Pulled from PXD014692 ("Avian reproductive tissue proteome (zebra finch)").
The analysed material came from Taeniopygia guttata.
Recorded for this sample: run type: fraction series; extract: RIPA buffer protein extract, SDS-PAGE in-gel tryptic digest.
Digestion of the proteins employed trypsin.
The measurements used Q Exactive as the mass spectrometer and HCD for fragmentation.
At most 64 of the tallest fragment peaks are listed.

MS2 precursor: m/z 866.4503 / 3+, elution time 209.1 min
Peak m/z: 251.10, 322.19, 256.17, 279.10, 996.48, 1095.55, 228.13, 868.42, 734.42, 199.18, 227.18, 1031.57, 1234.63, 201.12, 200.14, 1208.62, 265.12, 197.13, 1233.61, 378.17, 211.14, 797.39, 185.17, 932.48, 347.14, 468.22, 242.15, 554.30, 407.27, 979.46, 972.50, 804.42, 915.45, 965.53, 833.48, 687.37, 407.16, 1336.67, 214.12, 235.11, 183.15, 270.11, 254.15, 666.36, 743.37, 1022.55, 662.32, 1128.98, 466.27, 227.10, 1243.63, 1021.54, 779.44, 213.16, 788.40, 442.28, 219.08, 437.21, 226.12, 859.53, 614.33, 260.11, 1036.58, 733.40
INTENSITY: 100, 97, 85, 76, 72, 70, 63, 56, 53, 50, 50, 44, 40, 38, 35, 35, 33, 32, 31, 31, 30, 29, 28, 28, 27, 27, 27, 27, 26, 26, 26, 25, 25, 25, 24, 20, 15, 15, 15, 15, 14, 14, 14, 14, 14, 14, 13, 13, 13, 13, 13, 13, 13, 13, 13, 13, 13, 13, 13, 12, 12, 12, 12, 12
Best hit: AAIINMSSLAASMQLVQANEM(ox)FLK
Confidence: 0.90
Not ruled out: none
Modified residues: oxidation on M21
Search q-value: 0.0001
Species: Taeniopygia guttata
Measured neutral mass: 2596.329 Da
Fragment ions: 256.17 is b3 | 996.48 is y8 | 1095.55 is y9 | 868.42 is y7 | 1208.62 is y10 | 797.39 is y6 | 347.14 is internal SMQ | 554.30 is y4 | 407.27 is y3 | 979.46 is y8-NH3 | 804.42 is y7-CH4SO | 466.27 is b5-NH3 | 1243.63 is b13-H2O | 788.40 is b8 | 614.33 is b6